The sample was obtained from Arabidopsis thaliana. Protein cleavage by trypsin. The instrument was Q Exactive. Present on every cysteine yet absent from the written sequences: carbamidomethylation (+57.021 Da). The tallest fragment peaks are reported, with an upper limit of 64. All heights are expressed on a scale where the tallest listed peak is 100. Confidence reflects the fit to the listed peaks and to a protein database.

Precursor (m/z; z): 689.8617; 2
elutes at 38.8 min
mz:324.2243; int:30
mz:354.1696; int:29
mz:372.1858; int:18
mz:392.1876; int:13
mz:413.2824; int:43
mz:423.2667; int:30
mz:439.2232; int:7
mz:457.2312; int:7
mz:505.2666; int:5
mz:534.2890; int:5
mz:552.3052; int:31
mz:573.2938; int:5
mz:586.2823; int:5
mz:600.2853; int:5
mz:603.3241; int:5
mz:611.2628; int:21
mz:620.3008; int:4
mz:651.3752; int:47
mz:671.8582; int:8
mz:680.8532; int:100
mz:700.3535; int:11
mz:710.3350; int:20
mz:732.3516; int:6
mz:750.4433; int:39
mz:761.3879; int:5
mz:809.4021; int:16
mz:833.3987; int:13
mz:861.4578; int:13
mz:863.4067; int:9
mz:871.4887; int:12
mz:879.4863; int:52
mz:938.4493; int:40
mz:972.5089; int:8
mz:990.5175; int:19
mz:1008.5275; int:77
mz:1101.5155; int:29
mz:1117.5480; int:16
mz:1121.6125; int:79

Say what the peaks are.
[(354.1696, "b3-NH3"), (423.2667, "y3"), (457.2312, "internal-EEVV"), (505.2666, "internal-VEYL"), (534.2890, "y4-H2O"), (552.3052, "y4"), (651.3752, "y5"), (680.8532, "precursor-H2O^2"), (710.3350, "b6-H2O"), (750.4433, "y6"), (809.4021, "b7-H2O"), (879.4863, "y7"), (938.4493, "b8-H2O"), (990.5175, "y8-H2O"), (1008.5275, "y8"), (1101.5155, "b9-H2O"), (1121.6125, "y9")]

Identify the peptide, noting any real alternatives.
1. QELEEVVEYLK - 99%

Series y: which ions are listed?
y3, y4, y5, y6, y7, y8 and y9.

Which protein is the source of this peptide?
ATP-dependent zinc metalloprotease FTSH 11, chloroplastic/mitochondrial (FTSH11, Q9FGM0), residues 372 to 382 (not unique: other genes encoding it, 2).

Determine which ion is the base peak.
It is precursor-H2O^2 at m/z 680.8532: the whole peptide after loss of water.